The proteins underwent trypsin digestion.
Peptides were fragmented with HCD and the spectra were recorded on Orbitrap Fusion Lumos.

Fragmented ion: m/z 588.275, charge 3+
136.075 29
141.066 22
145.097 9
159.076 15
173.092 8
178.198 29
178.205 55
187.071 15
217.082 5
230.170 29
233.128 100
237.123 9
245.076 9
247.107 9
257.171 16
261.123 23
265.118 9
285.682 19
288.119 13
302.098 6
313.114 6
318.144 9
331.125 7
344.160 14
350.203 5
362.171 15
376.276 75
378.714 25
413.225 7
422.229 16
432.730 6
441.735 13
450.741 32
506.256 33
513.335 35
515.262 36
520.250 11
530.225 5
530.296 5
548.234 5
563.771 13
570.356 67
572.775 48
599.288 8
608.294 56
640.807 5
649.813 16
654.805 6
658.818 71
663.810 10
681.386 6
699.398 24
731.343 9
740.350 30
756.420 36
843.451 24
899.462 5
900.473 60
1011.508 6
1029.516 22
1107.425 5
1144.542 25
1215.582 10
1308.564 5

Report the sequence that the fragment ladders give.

Neutral mass 1761.803 Da (precursor m/z 588.275, 3+).

y series (read from the C-terminus; start 19.018, water plus a proton):
y1 376.276: +357.258 = K(+229.16)
y2 513.335: +137.059 = H
y3 570.356: +57.021 = G
y4 699.398: +129.042 = E
y5 756.420: +57.022 = G
y6 843.451: +87.031 = S
y7 900.473: +57.022 = G
y8 1029.516: +129.043 = E
y9 1144.542: +115.026 = D
y10 1215.582: +71.040 = A
Gap from the last y ion to MH+: 547.23 = residues left unassigned

From the N-terminus, the b series, with one proton (1.007) as its origin:
b ion 187.071: +186.064 = perhaps W, or A + D, or E + G (order unknown)
b ion 548.234: +361.163 = residues left unassigned

What the steps support is [gap 186.064][gap 361.163]ADEGSGEGHK[TMT6plex]; they leave the rest open.

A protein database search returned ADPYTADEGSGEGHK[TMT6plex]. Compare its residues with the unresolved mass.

Gap 186.064 -> AD (186.064)
Gap 361.163 -> PYT (361.164)
The peptide's calculated mass is 1761.801 Da.

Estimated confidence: very high
Peak identities: Imm-Y at 136.08; internal TA-CO at 145.10; a2+ at 159.08; internal TA at 173.09; b2+ at 187.07; internal DE-CO at 217.08; whole tag at 230.17; internal PY-CO at 233.13; internal YT-CO at 237.12; internal DE at 245.08; internal YT-H2O at 247.11; y2++ at 257.17; internal PY at 261.12; internal YT at 265.12; y3++ at 285.68; internal TAD at 288.12; internal DEG at 302.10; internal EGSG at 331.13; internal PYT-H2O at 344.16; y4++ at 350.20; internal PYT at 362.17; y1+ at 376.28; y5++ at 378.71; y6-H2O++ at 413.23; y6++ at 422.23; y7-H2O++ at 441.74; y7++ at 450.74; y8-H2O++ at 506.26; y2+ at 513.34; y8++ at 515.26; b5-H2O+ at 530.23; b5+ at 548.23; y9-H2O++ at 563.77; y3+ at 570.36; y9++ at 572.78; y10-H2O++ at 599.29; y10++ at 608.29; y11-H2O++ at 649.81; y11++ at 658.82; y4-H2O+ at 681.39; y4+ at 699.40; y12-H2O++ at 731.34; y12++ at 740.35; y5+ at 756.42; y6+ at 843.45; y7+ at 900.47; y8-H2O+ at 1011.51; y8+ at 1029.52; y9+ at 1144.54; y10+ at 1215.58